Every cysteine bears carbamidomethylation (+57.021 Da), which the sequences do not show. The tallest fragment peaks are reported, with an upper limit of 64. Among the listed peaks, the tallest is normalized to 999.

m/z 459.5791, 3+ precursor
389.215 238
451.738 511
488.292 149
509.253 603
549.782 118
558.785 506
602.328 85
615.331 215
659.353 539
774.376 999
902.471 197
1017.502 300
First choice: FLVDKDGNVVDR (prob. 99%)
Modified residues: none | Formula: C60H97N17O20 | Explained intensity: 97% | Bonds covered: 8 of 11 | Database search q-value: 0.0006 | Precursor neutral mass: 1375.715 Da | Residues whose order the peaks leave open: N8-V9, V10-R12
Matched peaks:
389.215 → y3
451.738 → y8^2+
509.253 → y9^2+
549.782 → y10-H2O^2+
558.785 → y10^2+
602.328 → y5
615.331 → y11^2+
659.353 → y6
774.376 → y7
902.471 → y8
1017.502 → y9

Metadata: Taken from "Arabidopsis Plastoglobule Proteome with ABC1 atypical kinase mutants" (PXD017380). Origin (species): Arabidopsis thaliana. Conditions of this sample: strain: Col-0; time: 2.5 weeks growth; medium: soil, 16 hour photoperiod. The protease here was trypsin. Instrument = Q Exactive.